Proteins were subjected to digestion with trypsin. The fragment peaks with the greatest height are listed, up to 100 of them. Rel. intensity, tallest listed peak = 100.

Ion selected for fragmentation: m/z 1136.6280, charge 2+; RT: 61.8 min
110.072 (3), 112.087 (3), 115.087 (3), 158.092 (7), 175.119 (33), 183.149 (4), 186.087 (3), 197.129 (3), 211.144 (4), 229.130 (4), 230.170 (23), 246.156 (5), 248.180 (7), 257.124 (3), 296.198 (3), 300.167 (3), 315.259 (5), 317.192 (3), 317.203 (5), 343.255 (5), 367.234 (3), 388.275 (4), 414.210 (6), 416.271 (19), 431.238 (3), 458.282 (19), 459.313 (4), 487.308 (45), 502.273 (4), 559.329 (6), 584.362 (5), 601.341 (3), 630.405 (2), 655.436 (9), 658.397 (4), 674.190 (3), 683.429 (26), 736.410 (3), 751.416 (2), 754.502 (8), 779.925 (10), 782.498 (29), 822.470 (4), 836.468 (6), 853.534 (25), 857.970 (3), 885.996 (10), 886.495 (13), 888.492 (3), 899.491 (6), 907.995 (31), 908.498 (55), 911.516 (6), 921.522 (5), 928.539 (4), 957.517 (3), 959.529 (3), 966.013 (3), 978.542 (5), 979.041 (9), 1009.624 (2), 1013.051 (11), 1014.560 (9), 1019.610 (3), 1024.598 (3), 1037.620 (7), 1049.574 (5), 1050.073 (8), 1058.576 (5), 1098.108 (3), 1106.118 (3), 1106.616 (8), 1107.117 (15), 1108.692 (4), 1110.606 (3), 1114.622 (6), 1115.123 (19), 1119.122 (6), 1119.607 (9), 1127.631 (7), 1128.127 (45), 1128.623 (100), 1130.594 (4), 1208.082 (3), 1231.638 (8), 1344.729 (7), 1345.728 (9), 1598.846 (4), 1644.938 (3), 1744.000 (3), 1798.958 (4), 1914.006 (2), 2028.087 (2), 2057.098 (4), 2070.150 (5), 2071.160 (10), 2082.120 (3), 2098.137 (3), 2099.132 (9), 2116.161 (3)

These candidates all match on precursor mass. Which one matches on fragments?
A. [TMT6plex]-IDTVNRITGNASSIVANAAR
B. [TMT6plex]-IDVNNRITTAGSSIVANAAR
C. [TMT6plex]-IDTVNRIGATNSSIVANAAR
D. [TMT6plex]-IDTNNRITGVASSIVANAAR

A
b and y ion matches: 25 for A, 18 for B, 23 for C and 21 for D.

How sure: 0.99
Peaks accounted for:
y1 175.12
y2 246.16
y3 317.19
y4 431.24
y5 502.27
y6 601.34
y9 888.49
y10 959.53
y12 1130.59
y13 1231.64
y14 1344.73
y18++ 908.00
b1 343.26
b2 458.28
b3 559.33
b4 658.40
b6 928.54
b12++ 736.41
b13++ 779.93
b14++ 836.47
b15++ 886.00
b16++ 921.52
b17++ 978.54
b19 2098.14
b19++ 1049.57
y1-NH3 158.09
y2-NH3 229.13
y3-NH3 300.17
y4-NH3 414.21
y18-NH3++ 899.49
b6-NH3 911.52
b7-NH3 1024.60
a1 315.26
a4 630.41
a19 2070.15
parent-H2O++ 1127.63
parent-NH3++ 1128.13
internal-ANA 257.12
imm(R-NH3) 112.09
cleaved tag 230.17
b15++ 13C 886.50
y18++ 13C 908.50
b17++ 13C 979.04
b19++ 13C 1050.07
parent-NH3++ 13C 1128.62
y14 13C 1345.73
a19 13C 2071.16